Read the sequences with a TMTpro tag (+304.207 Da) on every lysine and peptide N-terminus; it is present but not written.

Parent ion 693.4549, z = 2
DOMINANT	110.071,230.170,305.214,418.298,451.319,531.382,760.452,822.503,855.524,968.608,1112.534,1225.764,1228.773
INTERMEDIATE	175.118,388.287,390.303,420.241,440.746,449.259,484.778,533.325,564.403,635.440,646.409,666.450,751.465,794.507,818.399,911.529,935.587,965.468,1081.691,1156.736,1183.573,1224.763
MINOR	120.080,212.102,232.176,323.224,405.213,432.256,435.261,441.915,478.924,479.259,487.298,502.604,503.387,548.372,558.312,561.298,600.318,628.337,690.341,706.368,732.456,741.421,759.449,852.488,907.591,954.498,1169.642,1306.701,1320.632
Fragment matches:
b1: 418.30
y1: 451.32
b2: 531.38
b5: 822.50
y5: 855.52
tag ion: 305.21
y6: 968.61
b6: 935.59
a1: 390.30
y2: 564.40
b4: 751.47
y3: 635.44
a3: 666.45
a5: 794.51
a2: 503.39
a6: 907.59
int(LYGA): 405.21
Sequence: LLYGAIK
ID confidence: fairly high
Monoisotopic mass: 1384.8939 Da
Precursor mass error: +1.0 ppm
Share of listed intensity explained: 49%
Bonds covered: 5 of 6
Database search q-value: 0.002
Protein: Dimethylaniline monooxygenase [N-oxide-forming] 2 (Fmo2, Q8K2I3)
Position in protein: 292-298

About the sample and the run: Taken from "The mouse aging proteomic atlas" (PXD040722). Derived from Mus musculus. Enzymatic digestion was performed using trypsin. Instrument used: Orbitrap Fusion Lumos.